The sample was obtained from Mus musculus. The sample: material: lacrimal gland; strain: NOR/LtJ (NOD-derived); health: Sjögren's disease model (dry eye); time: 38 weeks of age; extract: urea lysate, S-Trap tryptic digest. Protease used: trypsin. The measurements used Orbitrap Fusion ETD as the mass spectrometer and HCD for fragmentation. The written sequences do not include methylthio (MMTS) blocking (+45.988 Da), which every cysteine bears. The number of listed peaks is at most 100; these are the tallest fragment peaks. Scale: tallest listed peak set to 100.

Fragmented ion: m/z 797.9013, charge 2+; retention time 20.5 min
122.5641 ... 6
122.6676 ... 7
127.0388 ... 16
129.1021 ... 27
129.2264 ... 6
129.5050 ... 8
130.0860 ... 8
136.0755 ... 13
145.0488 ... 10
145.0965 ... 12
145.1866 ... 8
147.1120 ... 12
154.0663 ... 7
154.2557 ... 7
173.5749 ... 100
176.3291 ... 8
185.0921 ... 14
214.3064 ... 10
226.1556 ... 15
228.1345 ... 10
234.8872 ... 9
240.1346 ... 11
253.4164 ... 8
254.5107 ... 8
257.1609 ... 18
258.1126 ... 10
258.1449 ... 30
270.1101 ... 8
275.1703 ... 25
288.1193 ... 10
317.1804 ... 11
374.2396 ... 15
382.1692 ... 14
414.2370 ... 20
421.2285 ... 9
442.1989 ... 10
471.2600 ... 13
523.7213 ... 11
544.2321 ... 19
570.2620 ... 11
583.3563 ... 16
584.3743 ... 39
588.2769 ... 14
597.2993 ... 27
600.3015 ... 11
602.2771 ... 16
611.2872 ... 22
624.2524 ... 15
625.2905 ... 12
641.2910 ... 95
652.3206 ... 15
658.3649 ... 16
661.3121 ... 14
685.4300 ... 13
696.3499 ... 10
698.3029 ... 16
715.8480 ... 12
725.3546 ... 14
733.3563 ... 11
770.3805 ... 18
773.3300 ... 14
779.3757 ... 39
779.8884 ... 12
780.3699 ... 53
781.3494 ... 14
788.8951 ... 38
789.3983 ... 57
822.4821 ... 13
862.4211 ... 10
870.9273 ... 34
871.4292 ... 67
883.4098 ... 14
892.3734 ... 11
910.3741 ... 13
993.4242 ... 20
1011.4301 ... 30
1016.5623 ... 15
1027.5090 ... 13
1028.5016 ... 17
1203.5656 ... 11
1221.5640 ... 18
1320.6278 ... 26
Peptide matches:
1. EGTYQGHHTPIVQK (99%)
PTMs: none | Elemental formula: C70H107N21O22 | Precursor mass error: -1.2 ppm | Cleavages seen: 8 of 13 | Observed mass: 1593.788 Da | Residues the ladder does not order: E1-T3, Y4-Q5, G6-H7, P10-I11
Labelled peaks:
  129.1021 y1-18
  130.0860 y1-17
  136.0755 immonium Y
  147.1120 y1
  257.1609 y2-18
  258.1449 y2-17
  270.1101 b3-18
  275.1703 y2
  288.1193 b3
  374.2396 y3
  471.2600 y8-18^2
  584.3743 y5
  602.2771 b11-18^2
  611.2872 b11^2
  685.4300 y6
  696.3499 y12-17^2
  715.8480 b13-18^2
  773.3300 b7
  788.8951 precursor-18^2
  789.3983 precursor-17^2
  822.4821 y7
  892.3734 b8-18
  910.3741 b8
  993.4242 b9-18
  1011.4301 b9
  1016.5623 y9
  1203.5656 b11-18
  1221.5640 b11
  1320.6278 b12